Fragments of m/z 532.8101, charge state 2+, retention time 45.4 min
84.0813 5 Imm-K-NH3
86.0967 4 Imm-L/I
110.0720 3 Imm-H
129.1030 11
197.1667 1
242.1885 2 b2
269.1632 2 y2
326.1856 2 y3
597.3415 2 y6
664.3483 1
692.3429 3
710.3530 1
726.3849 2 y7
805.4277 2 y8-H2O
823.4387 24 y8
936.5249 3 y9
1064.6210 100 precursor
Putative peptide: KLPEGTLGHI - 98%
Molecular formula: C48H81N13O14
Mass error: +2.9 ppm
Matched intensity: 89%
Backbone bonds with an ion: 6 of 9
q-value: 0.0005
Protein: Patatin-like phospholipase domain-containing protein 6 (PNPLA6, Q8IY17)
Position in protein: 722-731
Measured neutral mass: 1063.606 Da
Stretches of unproven order: G5-L7, H9-I10

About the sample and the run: In terms of species, the sample is from Homo sapiens. Sample details: run type: fraction series; strain: SK-N-MC expressing HLA-A*02:01; material: cells; health: Ewing sarcoma; treatment: untreated; extract: HLA class I peptides (bb7.2 immunoprecipitation); fraction: 9. No protease was used to prepare these peptides. Data were collected on Orbitrap Fusion.